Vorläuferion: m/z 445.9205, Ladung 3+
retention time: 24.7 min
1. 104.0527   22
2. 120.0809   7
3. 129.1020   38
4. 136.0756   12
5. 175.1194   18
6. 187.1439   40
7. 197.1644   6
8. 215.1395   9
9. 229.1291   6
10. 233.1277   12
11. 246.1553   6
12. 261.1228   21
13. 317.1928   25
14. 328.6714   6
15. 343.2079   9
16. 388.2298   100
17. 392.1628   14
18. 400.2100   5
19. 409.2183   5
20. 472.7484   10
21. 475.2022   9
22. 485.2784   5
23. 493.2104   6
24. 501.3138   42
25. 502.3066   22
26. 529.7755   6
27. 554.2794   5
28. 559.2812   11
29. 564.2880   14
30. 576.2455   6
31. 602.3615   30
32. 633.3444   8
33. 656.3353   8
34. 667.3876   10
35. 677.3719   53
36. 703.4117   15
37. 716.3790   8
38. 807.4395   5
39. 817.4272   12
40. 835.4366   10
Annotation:
| m/z | ion |
|---|---|
| 175.1194 | y1 |
| 246.1553 | y2 |
| 317.1928 | y3 |
| 388.2298 | y4 |
| 501.3138 | y5 |
| 602.3615 | y6 |
| 703.4117 | y7 |
| 502.3066 | b4 |
| 633.3444 | b5 |
| 835.4366 | b7 |
| 229.1291 | y2-17 |
| 485.2784 | b4-17 |
| 716.3790 | b6-18 |
| 817.4272 | b7-18 |
| 409.2183 | b7-18(2+) |
| 807.4395 | a7 |
| 187.1439 | internal TI-28 |
| 215.1395 | internal TI |
| 233.1277 | internal PY-28 |
| 261.1228 | internal PY |
| 392.1628 | internal PYM |
| 493.2104 | internal PYMT |
| 104.0527 | immonium M |
| 136.0756 | immonium Y |
Candidates, best first:
1) KIPYMTTIAAAR 99%
Formula: C60H102N16O16S
Calculated mass: 1334.7380 Da
Precursor mass error: +1.2 ppm
Bonds covered: 8 of 11
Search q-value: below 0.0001
Neutral mass: 1334.740 Da
Order not shown by the fragments: K1-Y4

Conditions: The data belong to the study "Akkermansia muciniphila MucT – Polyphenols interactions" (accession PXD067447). The sample is from Akkermansia muciniphila ATCC BAA-835. Sample conditions: strain: MucT (ATCC BAA-835); material: cells; medium: basal medium; treatment: vehicle control; time: 21 h. Proteolytic enzyme: trypsin. Measured on Orbitrap Exploris 480 (HCD).